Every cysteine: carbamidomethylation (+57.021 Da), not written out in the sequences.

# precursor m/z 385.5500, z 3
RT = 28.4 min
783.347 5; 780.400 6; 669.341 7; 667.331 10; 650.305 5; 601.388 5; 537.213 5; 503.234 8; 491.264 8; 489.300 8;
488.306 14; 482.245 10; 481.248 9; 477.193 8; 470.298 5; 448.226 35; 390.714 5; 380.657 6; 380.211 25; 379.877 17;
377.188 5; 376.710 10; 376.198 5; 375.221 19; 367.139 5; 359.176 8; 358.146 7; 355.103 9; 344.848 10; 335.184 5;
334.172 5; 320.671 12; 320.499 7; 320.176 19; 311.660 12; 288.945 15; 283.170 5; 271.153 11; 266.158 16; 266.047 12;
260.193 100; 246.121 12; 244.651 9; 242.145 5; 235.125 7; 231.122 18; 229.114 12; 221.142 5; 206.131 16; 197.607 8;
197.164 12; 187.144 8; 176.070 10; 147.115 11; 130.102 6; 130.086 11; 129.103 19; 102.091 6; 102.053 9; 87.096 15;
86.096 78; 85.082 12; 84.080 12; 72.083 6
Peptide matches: {"KHQCIIDLK": "99%"}
Mods: only the fixed ones
Elemental formula: C50H87N15O14S
Precursor error: +0.4 ppm
Matched intensity: 46%
Bond coverage: 6 of 8
From protein: DNA damage-inducible protein 1 (L484_023749, W9RCT4)
Measured neutral mass: 1153.628 Da
Stretches of unproven order: K1-H2, Q3-C4
What each peak is: 84.080 = immonium K-NH3 | 86.096 = immonium L/I | 129.103 = y1-H2O | 130.086 = y1-NH3 | 147.115 = y1 | 260.193 = y2 | 266.158 = b2 | 334.172 = b5 2+ | 375.221 = y3 | 377.188 = b3-NH3 | 379.877 = precursor-NH3 3+ | 390.714 = b6 2+ | 448.226 = b7 2+ | 470.298 = y4-H2O | 488.306 = y4 | 601.388 = y5 | 650.305 = b5-NH3 | 667.331 = b5

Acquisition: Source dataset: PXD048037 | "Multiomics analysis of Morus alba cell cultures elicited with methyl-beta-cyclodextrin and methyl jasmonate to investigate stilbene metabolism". The sample comes from Morus alba. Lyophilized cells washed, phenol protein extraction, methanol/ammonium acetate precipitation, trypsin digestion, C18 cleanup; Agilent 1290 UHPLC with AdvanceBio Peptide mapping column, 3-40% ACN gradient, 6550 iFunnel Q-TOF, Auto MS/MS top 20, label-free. Conditions of this sample: material: suspension culture cells; extract: total protein, phenol extraction, tryptic digest; treatment: control (unelicited); time: 72 h. Protease: trypsin. Which instrument and fragmentation? 6550 iFunnel Q-TOF LC/MS and CID.